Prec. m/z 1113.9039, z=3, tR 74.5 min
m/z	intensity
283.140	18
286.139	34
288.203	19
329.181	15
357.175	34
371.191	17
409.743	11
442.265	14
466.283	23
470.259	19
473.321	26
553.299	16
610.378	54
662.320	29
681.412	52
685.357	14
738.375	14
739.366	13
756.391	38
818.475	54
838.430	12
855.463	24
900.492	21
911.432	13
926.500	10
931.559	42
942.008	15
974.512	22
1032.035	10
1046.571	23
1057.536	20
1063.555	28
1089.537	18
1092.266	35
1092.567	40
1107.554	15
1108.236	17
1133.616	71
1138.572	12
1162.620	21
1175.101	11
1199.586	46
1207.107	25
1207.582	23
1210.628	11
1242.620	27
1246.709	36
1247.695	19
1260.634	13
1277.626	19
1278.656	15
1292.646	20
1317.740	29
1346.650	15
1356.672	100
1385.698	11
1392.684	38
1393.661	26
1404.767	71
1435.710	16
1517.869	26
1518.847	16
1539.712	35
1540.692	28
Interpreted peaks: 283.140 [int PNA], 286.139 [b3], 288.203 [y2], 329.181 [a4], 357.175 [b4], 371.191 [int ADAL], 442.265 [a5], 470.259 [b5], 553.299 [b6-H2O], 685.357 [b7], 738.375 [b8-H2O], 739.366 [b8-NH3], 756.391 [b8], 838.430 [b9-NH3], 855.463 [b9], 911.432 [b18²⁺], 926.500 [b10], 974.512 [y17²⁺], 1032.035 [y18²⁺], 1057.536 [y19-CH4SO²⁺], 1063.555 [b11], 1089.537 [y19²⁺], 1092.567 [p-CH4SO³⁺], 1108.236 [p-NH3³⁺], 1162.620 [b12], 1207.582 [y21²⁺], 1247.695 [y10], 1260.634 [b13-NH3], 1277.626 [b13], 1292.646 [y23²⁺], 1356.672 [b27-NH3²⁺], 1392.684 [b14], 1435.710 [y26²⁺], 1518.847 [y13], 1539.712 [b15]
Peptide: VADALTNAVAHVDDM[Oxidation]PNALSALSDLHAHK[Carboxymethyl]LR (0.35)
Measured neutral mass: 3338.690 Da

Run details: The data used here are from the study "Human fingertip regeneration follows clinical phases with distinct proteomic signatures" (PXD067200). This sample is of Homo sapiens origin. Conditions of this sample: material: wound fluid; clinical group: fingertip amputation wound; treatment: silicone finger cap. Peptides were generated by digestion with trypsin. The measurements were made on Q Exactive HF.